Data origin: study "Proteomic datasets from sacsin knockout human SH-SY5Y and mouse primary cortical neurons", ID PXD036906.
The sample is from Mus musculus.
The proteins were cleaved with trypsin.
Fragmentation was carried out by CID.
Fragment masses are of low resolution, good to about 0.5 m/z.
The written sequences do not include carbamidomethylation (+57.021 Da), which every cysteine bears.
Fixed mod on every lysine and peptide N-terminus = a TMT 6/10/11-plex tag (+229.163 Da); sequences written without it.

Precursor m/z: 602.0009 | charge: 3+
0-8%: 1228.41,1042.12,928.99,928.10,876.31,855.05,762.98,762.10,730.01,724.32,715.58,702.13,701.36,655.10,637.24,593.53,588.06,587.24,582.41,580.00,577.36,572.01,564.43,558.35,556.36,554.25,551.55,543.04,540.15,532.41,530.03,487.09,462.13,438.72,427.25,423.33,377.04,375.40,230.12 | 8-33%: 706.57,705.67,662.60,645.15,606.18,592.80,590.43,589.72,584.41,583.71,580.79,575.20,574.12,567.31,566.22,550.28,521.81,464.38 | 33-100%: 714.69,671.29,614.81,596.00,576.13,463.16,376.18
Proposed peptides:
1. SGLSAGPENGELSK (0.99)
Error: +1.6 ppm
Explained intensity: 67%
Cleavages seen: 10 of 13
Protein: Signal recognition particle receptor subunit alpha (Srpra, Q9DBG7)
Protein positions: 192-205
Order not fixed by the main ion series: S1-L3, P7-E8
Matched peaks:
376.18,y1
377.04,y1+i
438.72,y6²⁺
463.16,y2
487.09,b3
521.81,b9²⁺
550.28,b10²⁺
551.55,y8²⁺
574.12,b4
576.13,y3
580.79,y9²⁺
596.00,prec-H2O³⁺
614.81,b11²⁺
645.15,b5
671.29,b12²⁺
702.13,b6
705.67,b13-H2O²⁺
714.69,b13²⁺
876.31,y6
1228.41,b11